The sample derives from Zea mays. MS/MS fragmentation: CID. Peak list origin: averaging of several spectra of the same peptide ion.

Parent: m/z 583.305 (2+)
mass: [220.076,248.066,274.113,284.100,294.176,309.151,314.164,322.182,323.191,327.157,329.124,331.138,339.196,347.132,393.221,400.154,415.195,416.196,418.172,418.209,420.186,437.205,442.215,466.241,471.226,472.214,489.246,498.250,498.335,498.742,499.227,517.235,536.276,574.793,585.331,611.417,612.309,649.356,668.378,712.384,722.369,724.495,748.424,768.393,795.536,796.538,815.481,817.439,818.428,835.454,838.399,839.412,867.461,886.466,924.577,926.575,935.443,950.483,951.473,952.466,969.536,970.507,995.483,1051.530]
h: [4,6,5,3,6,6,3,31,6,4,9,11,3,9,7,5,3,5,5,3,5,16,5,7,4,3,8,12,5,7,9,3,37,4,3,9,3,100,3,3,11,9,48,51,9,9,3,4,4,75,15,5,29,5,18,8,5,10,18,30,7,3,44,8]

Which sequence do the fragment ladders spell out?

The neutral mass is 1164.595 Da for the 2+ precursor at m/z 583.305.

From a start of water plus a proton (19.018), the y ions read from the C-terminal end:
y2 322.182: +303.164 = possibly F + R (order not shown)
y3 437.205: +115.023 = D
y4 536.276: +99.071 = V
y5 649.356: +113.080 = L/I
y6 748.424: +99.068 = V
y7 835.454: +87.030 = S
y? 995.483: +160.029 = possibly C + G (order not shown)
Intact peptide (MH+) less the final y ion: 170.12 = possibly A + V, or G + L/I (order not shown)

Reading the b ions from the N-terminus, with a proton (1.007) as the start:
b? 331.138: +330.131 = a stretch of undetermined residues
b? 418.172: +87.034 = S
b? 517.235: +99.063 = V

From these steps alone: <170.12><160.029>SVLVD<303.164>. Any L could be I.

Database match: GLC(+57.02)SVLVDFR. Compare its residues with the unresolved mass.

Gap 170.12 -> GL (170.106)
Gap 160.029 -> C(+57.02) (160.031)
Gap 303.164 -> FR (303.170)
Total: 1164.596 Da calculated, 1164.595 Da from the precursor.

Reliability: 0.99
Annotation: 649.36 [y5] | 835.45 [y7] | 748.42 [y6] | 995.48 [y8] | 536.28 [y4] | 322.18 [y2] | 437.21 [y3] | 498.25 [y8 2+] | 331.14 [b3] | 499.23 [b5-H2O] | 329.12 [internal C(+57.02)SV-H2O] | 347.13 [internal C(+57.02)SV] | 489.25 [a5] | 323.19 [y2 isotope] | 248.07 [internal C(+57.02)S] | 418.17 [b4] | 420.19 [y3-NH3] | 274.11 [internal LC(+57.02)] | 818.43 [y7-NH3] | 220.08 [internal C(+57.02)S-CO] | 817.44 [y7-H2O] | 612.31 [b6-H2O] | 517.24 [b5]